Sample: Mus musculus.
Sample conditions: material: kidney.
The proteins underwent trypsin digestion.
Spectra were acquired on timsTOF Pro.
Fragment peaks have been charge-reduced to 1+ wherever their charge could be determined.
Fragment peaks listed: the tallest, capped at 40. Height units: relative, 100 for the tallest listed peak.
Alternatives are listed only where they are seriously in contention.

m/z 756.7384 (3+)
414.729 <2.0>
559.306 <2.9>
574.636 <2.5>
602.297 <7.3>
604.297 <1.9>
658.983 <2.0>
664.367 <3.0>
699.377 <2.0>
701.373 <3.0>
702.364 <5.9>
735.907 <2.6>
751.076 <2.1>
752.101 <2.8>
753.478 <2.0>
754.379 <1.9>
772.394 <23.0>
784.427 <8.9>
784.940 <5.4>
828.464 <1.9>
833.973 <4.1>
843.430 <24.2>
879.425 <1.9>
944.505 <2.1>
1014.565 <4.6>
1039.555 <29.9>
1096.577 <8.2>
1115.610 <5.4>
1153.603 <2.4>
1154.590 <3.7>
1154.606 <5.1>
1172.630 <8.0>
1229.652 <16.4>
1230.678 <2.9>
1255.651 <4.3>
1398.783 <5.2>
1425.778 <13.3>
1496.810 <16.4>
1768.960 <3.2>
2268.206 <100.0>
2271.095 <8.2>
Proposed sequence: YIK[hydroxyisobutyryl]HISSVTGGPVAAVTYYR
ID confidence: 0.40
Neutral mass: 2267.193 Da
Identified fragments: 414.729 = b6 2+ | 602.297 = y4 | 701.373 = y5 | 751.076 = parent-NH3 3+ | 754.379 = y6-H2O | 772.394 = y6 | 784.427 = b15 2+ | 828.464 = b6 | 833.973 = b16 2+ | 843.430 = y7 | 1014.565 = b8 | 1039.555 = y9 | 1096.577 = y10 | 1115.610 = b9 | 1153.603 = y11 | 1154.606 = b10-H2O | 1172.630 = b10 | 1229.652 = b11 | 1425.778 = b13 | 1496.810 = b14 | 2268.206 = parent